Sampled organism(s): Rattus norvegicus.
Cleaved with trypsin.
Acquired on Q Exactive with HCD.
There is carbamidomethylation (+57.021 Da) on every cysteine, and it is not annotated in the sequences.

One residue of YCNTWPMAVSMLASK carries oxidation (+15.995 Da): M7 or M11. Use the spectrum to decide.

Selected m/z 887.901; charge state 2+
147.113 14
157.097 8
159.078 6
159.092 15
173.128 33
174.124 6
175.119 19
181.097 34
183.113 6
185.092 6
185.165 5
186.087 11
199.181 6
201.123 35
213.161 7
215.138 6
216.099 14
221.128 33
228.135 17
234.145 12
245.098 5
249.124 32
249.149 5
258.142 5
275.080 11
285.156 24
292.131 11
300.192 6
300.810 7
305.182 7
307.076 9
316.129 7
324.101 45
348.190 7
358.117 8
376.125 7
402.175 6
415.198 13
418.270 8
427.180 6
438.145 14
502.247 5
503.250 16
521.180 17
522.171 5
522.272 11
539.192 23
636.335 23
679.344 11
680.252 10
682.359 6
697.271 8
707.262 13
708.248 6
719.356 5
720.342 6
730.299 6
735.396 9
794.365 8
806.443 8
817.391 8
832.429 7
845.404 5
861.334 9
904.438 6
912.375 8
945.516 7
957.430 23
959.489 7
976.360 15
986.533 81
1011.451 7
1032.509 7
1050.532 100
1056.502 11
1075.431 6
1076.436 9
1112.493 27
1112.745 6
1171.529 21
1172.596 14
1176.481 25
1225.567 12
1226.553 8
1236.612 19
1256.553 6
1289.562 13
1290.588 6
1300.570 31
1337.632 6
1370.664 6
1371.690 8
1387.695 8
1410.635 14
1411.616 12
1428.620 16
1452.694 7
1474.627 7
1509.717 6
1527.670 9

The fragment evidence, y6 at 636.335 and y8 at 806.443, agrees with M7 but not with M11. The modified site is M7, giving YCNTWPM[+15.9949]AVSMLASK.

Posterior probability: 99%
Labelled peaks: y1 147.113; immonium W 159.092; y2 234.145; y3 305.182; b2 324.101; int NTW 402.175; int PM[+15.9949]AV 415.198; y4 418.270; b3 438.145; b4-H2O 521.180; b4 539.192; y6 636.335; b5-H2O 707.262; b5-NH3 708.248; y8 806.443; y10-CH4SO 986.533; y10 1050.532; y11 1236.612
Probable co-eluting peptide: TFVQEDVYDEFVER [z=2] - y1 175.119; b2 249.124; b3 348.190; y5 679.344; y6 794.365; y7 957.430; y8 1056.502; y9 1171.529; y10 1300.570; y11 1428.620